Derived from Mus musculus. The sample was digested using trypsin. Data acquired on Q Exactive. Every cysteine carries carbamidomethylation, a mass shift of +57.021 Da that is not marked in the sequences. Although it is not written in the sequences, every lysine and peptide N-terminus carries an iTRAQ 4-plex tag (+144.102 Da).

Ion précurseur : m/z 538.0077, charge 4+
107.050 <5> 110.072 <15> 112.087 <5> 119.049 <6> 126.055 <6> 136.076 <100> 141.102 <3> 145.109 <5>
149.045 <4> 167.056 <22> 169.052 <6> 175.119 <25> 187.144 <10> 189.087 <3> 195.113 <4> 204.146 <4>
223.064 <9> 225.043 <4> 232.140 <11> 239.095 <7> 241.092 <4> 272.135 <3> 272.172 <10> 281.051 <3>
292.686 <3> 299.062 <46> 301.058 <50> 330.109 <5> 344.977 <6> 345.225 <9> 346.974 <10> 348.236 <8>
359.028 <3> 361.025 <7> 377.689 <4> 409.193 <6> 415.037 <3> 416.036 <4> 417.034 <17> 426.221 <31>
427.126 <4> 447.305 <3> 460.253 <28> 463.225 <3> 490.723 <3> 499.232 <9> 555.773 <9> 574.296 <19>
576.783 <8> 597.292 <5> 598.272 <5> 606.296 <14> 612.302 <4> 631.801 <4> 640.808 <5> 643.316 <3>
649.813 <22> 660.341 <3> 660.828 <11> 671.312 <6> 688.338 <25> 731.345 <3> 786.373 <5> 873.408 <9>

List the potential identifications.
SLDNNYSTLNERGDHNR - 0.99

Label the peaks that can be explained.
  110.072 Imm-H
  112.087 Imm-R-NH3
  136.076 Imm-Y
  145.109 cleaved tag
  175.119 y1
  189.087 int(ST)
  204.146 a1
  232.140 b1
  272.135 y2-NH3
  345.225 b2
  377.689 y6 2+
  409.193 y3-NH3
  426.221 y3
  460.253 b3
  490.723 y8-NH3 2+
  499.232 y8 2+
  555.773 y9 2+
  574.296 b4
  597.292 y10-H2O 2+
  598.272 y5
  606.296 y10 2+
  640.808 y11-H2O 2+
  649.813 y11 2+
  660.341 a5
  671.312 b5-NH3
  688.338 b5
  731.345 y12 2+

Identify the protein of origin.
Catenin delta-1 (Ctnnd1, P30999), residues 899 to 915.

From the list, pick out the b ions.
b1, b2, b3, b4 and b5.

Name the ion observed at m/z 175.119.
m/z 175.119 is y1: the last residue (R), charge 1+.